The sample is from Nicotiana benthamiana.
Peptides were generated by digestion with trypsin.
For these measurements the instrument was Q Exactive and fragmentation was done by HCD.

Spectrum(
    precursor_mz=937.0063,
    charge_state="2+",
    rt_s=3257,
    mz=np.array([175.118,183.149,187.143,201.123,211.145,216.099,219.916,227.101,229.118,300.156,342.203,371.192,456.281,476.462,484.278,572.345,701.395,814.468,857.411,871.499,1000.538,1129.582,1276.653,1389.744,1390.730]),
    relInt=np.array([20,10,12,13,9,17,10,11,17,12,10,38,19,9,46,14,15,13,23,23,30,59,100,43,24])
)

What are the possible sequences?
AALDLLFEEGLENVIAR, 0.99

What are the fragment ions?
1276.653 y11; 1129.582 y10; 484.278 b5; 1389.744 y12; 371.192 b4; 1000.538 y9; 871.499 y8; 175.118 y1; 456.281 a5; 229.118 internal LD; 701.395 y6; 572.345 y5; 814.468 y7; 201.123 internal LD-CO; 300.156 internal ALD; 342.203 internal LDL